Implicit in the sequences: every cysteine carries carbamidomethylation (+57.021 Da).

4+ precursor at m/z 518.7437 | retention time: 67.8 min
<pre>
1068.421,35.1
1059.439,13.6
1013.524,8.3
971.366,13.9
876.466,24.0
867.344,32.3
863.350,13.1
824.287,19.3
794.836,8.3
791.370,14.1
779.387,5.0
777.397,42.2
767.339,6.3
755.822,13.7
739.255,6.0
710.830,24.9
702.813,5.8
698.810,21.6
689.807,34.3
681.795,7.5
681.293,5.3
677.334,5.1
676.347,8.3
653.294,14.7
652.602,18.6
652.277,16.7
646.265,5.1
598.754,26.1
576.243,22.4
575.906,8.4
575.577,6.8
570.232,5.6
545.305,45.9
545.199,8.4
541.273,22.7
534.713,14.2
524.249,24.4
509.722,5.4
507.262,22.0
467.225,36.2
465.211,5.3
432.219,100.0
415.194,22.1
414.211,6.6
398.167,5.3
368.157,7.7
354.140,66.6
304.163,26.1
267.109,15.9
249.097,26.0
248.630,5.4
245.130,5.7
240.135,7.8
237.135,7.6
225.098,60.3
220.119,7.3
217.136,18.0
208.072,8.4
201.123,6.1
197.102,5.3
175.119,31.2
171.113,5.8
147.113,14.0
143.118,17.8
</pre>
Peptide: SHELGQDYEHVTMLQER
Match confidence: 99%
Other contenders: none close
Modifications: none; Molecular formula: C87H134N26O31S; Calculated monoisotopic mass: 2070.9429 Da; Intensity explained: 66%; Species: Homo sapiens; Observed mass: 2070.946 Da; Order not fixed by the main ion series: S1-H2, Y8-E9
Matched peaks: y1+ at 175.119, y2+ at 304.163, y3+ at 432.219, y4+ at 545.305, y5+ at 676.347, y6+ at 777.397, y7+ at 876.466, y8+ at 1013.524, y8++ at 507.262, y11++ at 710.830, b2+ at 225.098, b3+ at 354.140, b4+ at 467.225, b5+ at 524.249, b7+ at 767.339, b9+ at 1059.439, b10++ at 598.754, b12++ at 698.810, y3-H2O+ at 414.211, y3-NH3+ at 415.194, b12-H2O++ at 689.807, b13-NH3++ at 755.822, a2+ at 197.102, LG-CO internal at 143.118, LG internal at 171.113, VT internal at 201.123, HV internal at 237.135, HE-H2O internal at 249.097, HE internal at 267.109, DYEH internal at 545.199

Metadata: The sample material stems from Homo sapiens. The sample: material: peripheral blood mononuclear cell nuclear extract; treatment: none (nuclear proteome); extract: nuclear extract, FASP digest; method: label-free, SAX fractionation; fraction: SAX pH 4. The technique used to fragment the peptides was HCD.